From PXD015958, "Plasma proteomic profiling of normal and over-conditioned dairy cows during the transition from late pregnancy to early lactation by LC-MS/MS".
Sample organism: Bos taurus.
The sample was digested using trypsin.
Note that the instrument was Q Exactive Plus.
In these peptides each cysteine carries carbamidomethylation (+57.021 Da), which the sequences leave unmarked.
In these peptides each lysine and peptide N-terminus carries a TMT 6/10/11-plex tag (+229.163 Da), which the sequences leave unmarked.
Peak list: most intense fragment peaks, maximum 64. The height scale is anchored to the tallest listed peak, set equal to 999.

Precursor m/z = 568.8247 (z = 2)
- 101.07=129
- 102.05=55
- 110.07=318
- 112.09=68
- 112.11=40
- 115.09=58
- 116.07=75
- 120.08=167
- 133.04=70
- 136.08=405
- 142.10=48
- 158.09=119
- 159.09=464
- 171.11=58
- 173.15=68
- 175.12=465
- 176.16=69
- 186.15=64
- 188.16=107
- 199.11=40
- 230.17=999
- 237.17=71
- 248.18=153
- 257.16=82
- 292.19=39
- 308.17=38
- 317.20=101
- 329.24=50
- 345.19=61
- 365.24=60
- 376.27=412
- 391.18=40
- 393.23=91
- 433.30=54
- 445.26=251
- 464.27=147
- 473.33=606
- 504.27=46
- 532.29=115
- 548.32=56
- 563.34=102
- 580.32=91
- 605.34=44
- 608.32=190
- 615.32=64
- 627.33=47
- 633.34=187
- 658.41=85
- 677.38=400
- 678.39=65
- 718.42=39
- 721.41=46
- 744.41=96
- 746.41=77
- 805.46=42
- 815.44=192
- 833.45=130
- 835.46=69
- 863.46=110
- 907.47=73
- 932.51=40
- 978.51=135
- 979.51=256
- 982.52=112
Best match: YGINWVR
Conf.: fairly high, 95%
Competing matches: none close
Modifications: only the fixed ones; Formula: C51[13C]4H82N13[15N]O12; Precursor error: +0.6 ppm; Share of listed intensity explained: 39%; Bond coverage: 5 of 6; Species: Bos taurus; Measured neutral mass: 1135.635 Da; Cleavage: one end was not made by the enzyme; Order taken from the database: G2-I3
Peaks accounted for:
112.09,imm(R-NH3)
136.08,imm(Y)
158.09,y1-NH3
159.09,imm(W)
175.12,y1
230.17,intact tag
257.16,y2-NH3
365.24,a1
393.23,b1
563.34,b3
677.38,b4
744.41,y6
835.46,a5
863.46,b5